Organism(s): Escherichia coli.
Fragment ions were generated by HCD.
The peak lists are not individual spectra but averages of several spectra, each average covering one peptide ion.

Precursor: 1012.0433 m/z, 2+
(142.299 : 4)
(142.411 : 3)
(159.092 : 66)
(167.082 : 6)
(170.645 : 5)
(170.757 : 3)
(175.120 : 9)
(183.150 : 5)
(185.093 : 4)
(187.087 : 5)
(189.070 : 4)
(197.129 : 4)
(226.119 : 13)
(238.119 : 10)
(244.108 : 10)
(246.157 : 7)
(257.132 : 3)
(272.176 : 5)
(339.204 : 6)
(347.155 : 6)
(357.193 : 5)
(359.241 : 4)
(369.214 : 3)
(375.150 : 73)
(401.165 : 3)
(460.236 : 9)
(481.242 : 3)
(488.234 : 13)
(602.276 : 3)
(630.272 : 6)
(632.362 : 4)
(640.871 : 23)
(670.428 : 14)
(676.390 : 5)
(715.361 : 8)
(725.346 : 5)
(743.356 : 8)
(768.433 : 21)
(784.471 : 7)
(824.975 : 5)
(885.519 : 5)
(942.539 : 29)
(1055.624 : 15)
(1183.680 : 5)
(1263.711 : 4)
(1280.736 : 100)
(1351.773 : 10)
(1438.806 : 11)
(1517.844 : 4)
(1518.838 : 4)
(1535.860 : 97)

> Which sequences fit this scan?
MGWLPSAPQLGTNPLTIAR, firm, 99%

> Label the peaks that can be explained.
159.09 [W immonium], 167.08 [int. PS-H2O], 175.12 [y1+], 185.09 [int. PS], 189.07 [b2+], 226.12 [int. PQ], 244.11 [int. GW], 246.16 [y2+], 339.20 [int. PQL], 347.16 [a3+], 357.19 [int. GWL], 359.24 [y3+], 369.21 [int. LPSA], 375.15 [b3+], 460.24 [a4+], 481.24 [int. PSAPQ], 488.23 [b4+], 632.36 [y12-NH3++], 640.87 [y12++], 670.43 [y6+], 676.39 [y13++], 715.36 [a7+], 725.35 [b7-H2O+], 743.36 [b7+], 768.43 [y15++], 784.47 [y7+], 824.98 [y16++], 885.52 [y8+], 942.54 [y9+], 1055.62 [y10+], 1183.68 [y11+], 1263.71 [y12-NH3+], 1280.74 [y12+], 1351.77 [y13+], 1438.81 [y14+], 1517.84 [y15-H2O+], 1518.84 [y15-NH3+], 1535.86 [y15+]

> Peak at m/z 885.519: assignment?
m/z 885.519 is identified as y8+, representing the last 8 residues (TNPLTIAR), charge 1+.

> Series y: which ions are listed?
y1, y2, y3, y6, y7, y8, y9, y10, y11, y12, y13, y14, y15 and y16.

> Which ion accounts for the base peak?
m/z 1280.736: y12+, the last 12 residues (PQLGTNPLTIAR), charge 1+.

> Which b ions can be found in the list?
b2, b3, b4 and b7.